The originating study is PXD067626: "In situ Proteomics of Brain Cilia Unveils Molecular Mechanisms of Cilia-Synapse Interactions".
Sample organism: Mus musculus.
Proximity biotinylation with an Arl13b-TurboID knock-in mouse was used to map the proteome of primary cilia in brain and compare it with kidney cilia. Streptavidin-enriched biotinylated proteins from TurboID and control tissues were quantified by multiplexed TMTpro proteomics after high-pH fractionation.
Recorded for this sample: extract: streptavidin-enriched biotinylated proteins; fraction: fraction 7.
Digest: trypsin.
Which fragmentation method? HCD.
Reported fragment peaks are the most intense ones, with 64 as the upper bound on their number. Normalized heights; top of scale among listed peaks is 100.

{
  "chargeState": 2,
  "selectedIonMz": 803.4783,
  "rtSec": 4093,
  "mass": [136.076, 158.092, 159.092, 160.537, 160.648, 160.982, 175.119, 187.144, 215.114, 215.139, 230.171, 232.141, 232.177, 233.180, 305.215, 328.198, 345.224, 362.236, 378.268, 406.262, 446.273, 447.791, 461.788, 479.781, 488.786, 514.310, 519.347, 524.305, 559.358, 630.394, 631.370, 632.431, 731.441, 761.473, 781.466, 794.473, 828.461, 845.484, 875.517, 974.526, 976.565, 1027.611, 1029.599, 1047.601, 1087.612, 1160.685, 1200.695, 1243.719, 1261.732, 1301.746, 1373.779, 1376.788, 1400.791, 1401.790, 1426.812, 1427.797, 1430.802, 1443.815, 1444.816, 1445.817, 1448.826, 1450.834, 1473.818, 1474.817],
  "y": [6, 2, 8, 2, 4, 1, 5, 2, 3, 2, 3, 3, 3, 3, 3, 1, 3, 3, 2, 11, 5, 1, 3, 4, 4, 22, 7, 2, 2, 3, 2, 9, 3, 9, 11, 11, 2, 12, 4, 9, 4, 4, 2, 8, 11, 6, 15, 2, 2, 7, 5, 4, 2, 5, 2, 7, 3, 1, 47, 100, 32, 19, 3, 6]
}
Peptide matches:
* [TMTpro]-TLLENTAITIGR - high
Chemical formula: C64[13C]7H125N17[15N]2O22 | Precursor error: -0.1 ppm | Explained intensity: 33% | Bonds covered: 11 of 11 | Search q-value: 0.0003 | Neutral mass: 1604.942 Da
Assigned peaks:
y1 175.119
y2 232.141
y3 345.224
y4 446.273
y5 559.358
y6 630.394
y7 731.441
y8 845.484
y9 974.526
y10 1087.612
y11 1200.695
b1 406.262
b2 519.347
b3 632.431
b4 761.473
b5 875.517
b6 976.565
b7 1047.601
b8 1160.685
b9 1261.732
y1-17 158.092
y2-17 215.114
y3-17 328.198
y8-17 828.461
b7-18 1029.599
b9-18 1243.719
a1 378.268
precursor-18^2 794.473
tag ion 305.215